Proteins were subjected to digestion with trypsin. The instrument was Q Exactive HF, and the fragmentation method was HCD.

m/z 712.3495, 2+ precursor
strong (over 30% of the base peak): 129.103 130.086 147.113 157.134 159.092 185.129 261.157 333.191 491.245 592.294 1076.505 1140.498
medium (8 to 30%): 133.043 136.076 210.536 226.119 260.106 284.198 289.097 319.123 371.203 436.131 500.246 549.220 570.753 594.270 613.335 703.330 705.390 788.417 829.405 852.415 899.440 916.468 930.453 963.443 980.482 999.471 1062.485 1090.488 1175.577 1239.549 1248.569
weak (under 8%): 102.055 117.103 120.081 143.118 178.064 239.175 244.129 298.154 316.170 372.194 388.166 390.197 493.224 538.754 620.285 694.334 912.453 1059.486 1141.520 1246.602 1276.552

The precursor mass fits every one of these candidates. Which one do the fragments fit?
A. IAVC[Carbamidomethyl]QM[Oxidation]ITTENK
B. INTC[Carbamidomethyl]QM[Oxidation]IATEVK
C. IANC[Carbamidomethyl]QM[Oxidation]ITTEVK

Candidate A: IAVC[Carbamidomethyl]QM[Oxidation]ITTENK. The counts of b and y ions that match are 14 for A, 1 for B and 4 for C.

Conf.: 99%
Ion assignments: 102.06 [imm. E], 129.10 [y(1)-H2O], 130.09 [y(1)-NH3], 133.04 [imm. C(cam)], 147.11 [y(1)], 157.13 [a(2)], 185.13 [b(2)], 244.13 [y(2)-NH3], 260.11 [internal-VC[Carbamidomethyl]], 261.16 [y(2)], 284.20 [b(3)], 289.10 [internal-C[Carbamidomethyl]Q], 372.19 [y(3)-H2O], 388.17 [internal-VC[Carbamidomethyl]Q], 390.20 [y(3)], 436.13 [internal-C[Carbamidomethyl]QM[Oxidation]], 491.25 [y(4)], 538.75 [y(9)-CH4SO++], 549.22 [internal-C[Carbamidomethyl]QM[Oxidation]I], 570.75 [y(9)++], 592.29 [y(5)], 620.29 [y(10)++], 703.33 [p-H2O++], 705.39 [y(6)], 788.42 [y(7)-CH4SO], 852.42 [y(7)], 963.44 [y(8)-NH3], 980.48 [y(8)], 1076.51 [y(9)-CH4SO], 1140.50 [y(9)], 1175.58 [y(10)-CH4SO], 1239.55 [y(10)]